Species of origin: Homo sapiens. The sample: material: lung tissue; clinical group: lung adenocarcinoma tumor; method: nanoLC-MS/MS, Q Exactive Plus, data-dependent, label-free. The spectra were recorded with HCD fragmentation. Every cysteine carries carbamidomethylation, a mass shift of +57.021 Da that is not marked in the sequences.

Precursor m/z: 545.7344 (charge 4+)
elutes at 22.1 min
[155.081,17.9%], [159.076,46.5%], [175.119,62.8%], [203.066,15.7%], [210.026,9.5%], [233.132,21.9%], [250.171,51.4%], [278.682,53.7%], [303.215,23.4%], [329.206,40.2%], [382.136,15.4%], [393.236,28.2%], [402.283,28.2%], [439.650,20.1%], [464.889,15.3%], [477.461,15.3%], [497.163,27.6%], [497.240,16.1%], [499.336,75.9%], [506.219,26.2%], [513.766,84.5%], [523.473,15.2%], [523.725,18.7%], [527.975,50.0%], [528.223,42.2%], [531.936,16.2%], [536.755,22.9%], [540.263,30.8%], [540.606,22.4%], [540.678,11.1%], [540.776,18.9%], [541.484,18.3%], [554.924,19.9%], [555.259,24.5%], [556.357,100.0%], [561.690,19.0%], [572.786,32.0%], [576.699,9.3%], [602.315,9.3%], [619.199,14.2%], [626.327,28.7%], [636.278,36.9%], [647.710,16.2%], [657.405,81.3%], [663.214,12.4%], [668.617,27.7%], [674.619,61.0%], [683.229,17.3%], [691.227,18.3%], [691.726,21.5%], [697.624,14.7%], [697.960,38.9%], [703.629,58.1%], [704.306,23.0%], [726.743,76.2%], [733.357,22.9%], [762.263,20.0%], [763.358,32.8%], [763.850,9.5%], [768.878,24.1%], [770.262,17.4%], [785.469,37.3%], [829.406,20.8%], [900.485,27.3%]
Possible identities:
- ASDDEHDEHDEN[+0.9840]GATGPVKR, probability 0.99
Modified residues: deamidation on N12
Molecular formula: C86H130N28O39
Monoisotopic mass: 2178.9050 Da
Precursor error: +1.6 ppm
Precursor neutral mass: 2178.908 Da
Peaks accounted for:
[155.081,17.9%] int(GP), [159.076,46.5%] b2, [175.119,62.8%] y1, [203.066,15.7%] int(SD), [210.026,9.5%] unassigned, [233.132,21.9%] unassigned, [250.171,51.4%] y4 2+, [278.682,53.7%] y5 2+, [303.215,23.4%] y2, [329.206,40.2%] y6 2+, [382.136,15.4%] int(DEH), [393.236,28.2%] y8 2+, [402.283,28.2%] y3, [439.650,20.1%] unassigned, [464.889,15.3%] unassigned, [477.461,15.3%] y17 4+, [497.163,27.6%] int(DDEH), [497.240,16.1%] unassigned, [499.336,75.9%] y4, [506.219,26.2%] y18 4+, [513.766,84.5%] unassigned, [523.473,15.2%] unassigned, [523.725,18.7%] unassigned, [527.975,50.0%] y19 4+, [528.223,42.2%] y19 4+ isotope, [531.936,16.2%] unassigned, [536.755,22.9%] unassigned, [540.263,30.8%] unassigned, [540.606,22.4%] unassigned, [540.678,11.1%] unassigned, [540.776,18.9%] unassigned, [541.484,18.3%] p-NH3 4+, [554.924,19.9%] y15 3+, [555.259,24.5%] y15 3+ isotope, [556.357,100.0%] y5, [561.690,19.0%] unassigned, [572.786,32.0%] y11 2+, [576.699,9.3%] unassigned, [602.315,9.3%] unassigned, [619.199,14.2%] unassigned, [626.327,28.7%] unassigned, [636.278,36.9%] y17 3+, [647.710,16.2%] unassigned, [657.405,81.3%] y6, [663.214,12.4%] unassigned, [668.617,27.7%] unassigned, [674.619,61.0%] y18 3+, [683.229,17.3%] unassigned, [691.227,18.3%] unassigned, [691.726,21.5%] unassigned, [697.624,14.7%] unassigned, [697.960,38.9%] unassigned, [703.629,58.1%] y19 3+, [704.306,23.0%] unassigned, [726.743,76.2%] b13 2+, [733.357,22.9%] unassigned, [762.263,20.0%] b14 2+, [763.358,32.8%] unassigned, [763.850,9.5%] unassigned, [768.878,24.1%] unassigned, [770.262,17.4%] b7, [785.469,37.3%] y8, [829.406,20.8%] unassigned, [900.485,27.3%] y9